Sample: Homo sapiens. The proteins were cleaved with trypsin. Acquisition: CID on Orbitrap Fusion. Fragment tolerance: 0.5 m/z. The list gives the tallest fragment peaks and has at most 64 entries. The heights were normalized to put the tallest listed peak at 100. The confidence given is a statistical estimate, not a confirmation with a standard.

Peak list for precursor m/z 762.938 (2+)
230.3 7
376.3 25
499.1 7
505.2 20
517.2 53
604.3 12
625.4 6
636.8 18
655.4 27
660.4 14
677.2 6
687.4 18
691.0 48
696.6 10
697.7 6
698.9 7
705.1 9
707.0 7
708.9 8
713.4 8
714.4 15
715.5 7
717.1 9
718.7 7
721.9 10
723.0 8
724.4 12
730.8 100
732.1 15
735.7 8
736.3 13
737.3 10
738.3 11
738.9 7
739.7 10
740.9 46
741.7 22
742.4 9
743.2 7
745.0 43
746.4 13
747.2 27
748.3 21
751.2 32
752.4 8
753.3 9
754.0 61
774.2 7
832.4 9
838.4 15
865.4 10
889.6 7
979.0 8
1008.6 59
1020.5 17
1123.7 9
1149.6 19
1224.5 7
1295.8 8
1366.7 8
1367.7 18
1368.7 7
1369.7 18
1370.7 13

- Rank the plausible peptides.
  (+229.16)-ATDK(+42.01)SFVEK(+229.16) - 99%

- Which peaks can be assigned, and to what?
  376.3  y1+
499.1  b3-H2O+
505.2  y2+
517.2  b3+
604.3  y3+
687.4  b4+
746.4  a5+
751.2  y4+
752.4  y4+ 13C
754.0  parent-H2O++
774.2  b5+
838.4  y5+
1008.6  y6+
1020.5  b7+
1123.7  y7+
1149.6  b8+
1224.5  y8+

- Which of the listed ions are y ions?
  y1, y2, y3, y4, y5, y6, y7 and y8.

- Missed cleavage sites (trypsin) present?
  No, none.

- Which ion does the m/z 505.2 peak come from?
  m/z 505.2 is due to y2+, that is, the last 2 residues (EK), charge 1+.

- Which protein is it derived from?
  Myosin-11 (MYH11, P35749), residues 544 to 552; it is shared, with other genes numbering 2.